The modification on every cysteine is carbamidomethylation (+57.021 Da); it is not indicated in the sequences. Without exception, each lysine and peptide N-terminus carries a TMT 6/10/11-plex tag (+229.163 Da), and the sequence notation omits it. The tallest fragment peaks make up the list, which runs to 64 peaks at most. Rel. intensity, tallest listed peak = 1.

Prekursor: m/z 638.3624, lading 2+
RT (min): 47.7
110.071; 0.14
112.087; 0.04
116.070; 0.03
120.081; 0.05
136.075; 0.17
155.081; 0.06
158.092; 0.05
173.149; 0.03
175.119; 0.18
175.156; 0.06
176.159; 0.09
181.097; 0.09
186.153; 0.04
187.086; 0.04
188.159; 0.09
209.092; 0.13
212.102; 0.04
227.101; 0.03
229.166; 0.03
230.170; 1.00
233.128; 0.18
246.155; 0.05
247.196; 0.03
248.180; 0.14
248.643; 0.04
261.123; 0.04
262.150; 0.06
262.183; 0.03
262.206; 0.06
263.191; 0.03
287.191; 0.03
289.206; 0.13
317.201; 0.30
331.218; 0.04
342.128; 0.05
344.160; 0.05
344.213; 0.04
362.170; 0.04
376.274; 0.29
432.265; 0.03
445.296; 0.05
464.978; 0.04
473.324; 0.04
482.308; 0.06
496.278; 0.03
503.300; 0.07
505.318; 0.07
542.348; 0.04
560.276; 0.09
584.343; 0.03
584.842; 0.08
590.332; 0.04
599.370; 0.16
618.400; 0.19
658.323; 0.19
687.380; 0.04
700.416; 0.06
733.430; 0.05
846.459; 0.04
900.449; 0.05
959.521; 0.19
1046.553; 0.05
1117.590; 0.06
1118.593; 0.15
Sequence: SPEDLEK (prob. 0.99)
Calculated monoisotopic mass: 1274.7124 Da
Ions assigned:
376.274: y1
505.318: y2
618.400: y3
733.430: y4
959.521: y6
317.201: b1
658.323: b4
900.449: b6
289.206: a1
342.128: int(PED)
230.170: cleaved tag

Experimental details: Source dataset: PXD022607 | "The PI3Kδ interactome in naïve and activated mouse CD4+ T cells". Sample from Mus musculus. Experimental condition: material: CD4+ T cell blasts; extract: streptavidin affinity purification; mixed: p110δ-AviTag vs control pull-down, unstimulated vs TCR-stimulated. Enzymatic digestion was performed using trypsin. Instrument: Q Exactive Plus (fragmentation by HCD).